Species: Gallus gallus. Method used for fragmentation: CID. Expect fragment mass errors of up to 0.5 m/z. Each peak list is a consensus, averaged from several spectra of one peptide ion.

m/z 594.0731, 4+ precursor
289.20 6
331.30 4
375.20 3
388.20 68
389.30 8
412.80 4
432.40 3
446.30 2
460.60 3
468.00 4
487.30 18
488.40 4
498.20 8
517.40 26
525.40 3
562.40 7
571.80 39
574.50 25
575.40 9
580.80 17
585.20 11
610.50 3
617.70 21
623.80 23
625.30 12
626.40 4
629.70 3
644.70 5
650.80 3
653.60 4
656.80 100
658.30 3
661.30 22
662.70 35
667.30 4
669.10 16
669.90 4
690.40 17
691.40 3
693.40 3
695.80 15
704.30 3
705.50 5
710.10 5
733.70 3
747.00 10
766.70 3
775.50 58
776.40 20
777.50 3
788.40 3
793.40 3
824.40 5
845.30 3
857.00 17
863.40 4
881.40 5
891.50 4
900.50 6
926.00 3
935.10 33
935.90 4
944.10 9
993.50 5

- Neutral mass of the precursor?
  In daltons, 2372.263, from (m/z − 1.00728) × 4.

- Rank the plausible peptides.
  IQKNPVLQQVAC(cam)LGYSSVVNR [99%]

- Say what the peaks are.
  289.20  y2
388.20  y3
487.30  y4
574.50  y5
661.30  y6
824.40  y7
881.40  y8
662.70  y12^2
793.40  b7
610.50  b11^2
690.40  b12^2
747.00  b13^2
775.50  b14^2
857.00  b15^2
900.50  b16^2
944.10  b17^2
863.40  y8-H2O
935.10  b17-H2O^2
389.30  y3 M+1
488.40  y4 M+1
575.40  y5 M+1